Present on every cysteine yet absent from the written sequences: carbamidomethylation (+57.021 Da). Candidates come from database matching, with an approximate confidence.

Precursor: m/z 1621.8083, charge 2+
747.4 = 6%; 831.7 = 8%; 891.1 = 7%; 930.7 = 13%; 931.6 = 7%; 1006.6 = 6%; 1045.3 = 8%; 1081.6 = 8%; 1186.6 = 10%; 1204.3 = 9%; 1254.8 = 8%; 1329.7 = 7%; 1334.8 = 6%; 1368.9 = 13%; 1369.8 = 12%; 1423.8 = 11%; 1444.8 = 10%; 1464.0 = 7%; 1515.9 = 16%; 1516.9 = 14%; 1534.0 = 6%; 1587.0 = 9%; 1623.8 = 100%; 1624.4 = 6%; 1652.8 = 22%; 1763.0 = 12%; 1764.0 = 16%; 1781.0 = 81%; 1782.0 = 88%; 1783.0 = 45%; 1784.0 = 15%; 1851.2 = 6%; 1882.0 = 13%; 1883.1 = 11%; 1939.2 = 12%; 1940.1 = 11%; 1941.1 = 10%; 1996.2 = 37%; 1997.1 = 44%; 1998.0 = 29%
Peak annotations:
930.7 → y9
1254.8 → y12 +RPA
1368.9 → y13 +N
1515.9 → y14 +F
1587.0 → y15 +A
1781.0 → y17 +PP
891.1 → y17(2+)
1882.0 → y18 +T
1939.2 → y19 +G
1996.2 → y20 +G
1204.3 → y25(2+)
1006.6 → b10
1763.0 → y17-H2O
1764.0 → y17-NH3
1444.8 → b16-H2O
1081.6 → y11-NH3 or y22-H2O(2+)
931.6 → y9 iso1
1369.8 → y13 iso1
1516.9 → y14 iso1
1782.0 → y17 iso1
1883.1 → y18 iso1
1940.1 → y19 iso1
1997.1 → y20 iso1
Best hit: FGQAATMEGIGAIGGTPPAFNRPAPGAEFAPNK 90%
PTMs: none | Chemical formula: C145H220N40O43S | Calculated mass: 3241.5979 Da | Precursor mass error: +1.3 ppm | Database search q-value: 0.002 | Precursor neutral mass: 3241.602 Da | Residues the ladder does not order: F1-E8, G9-I10, G11-I13, R22-A24, P25-K33

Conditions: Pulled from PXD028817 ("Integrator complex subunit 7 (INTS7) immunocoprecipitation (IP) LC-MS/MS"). The sample under study is from Mus musculus. Sample conditions: strain: C57BL/6; material: bone marrow mesenchymal stem cells; treatment: anti-INTS7 immunoprecipitation; medium: mouse BM-MSC complete medium; extract: anti-INTS7 immunoprecipitate, in-gel digest. Protease for the digest: trypsin. Spectra were acquired on LTQ Orbitrap Velos. MS2 resolution: low (0.5 m/z tolerance).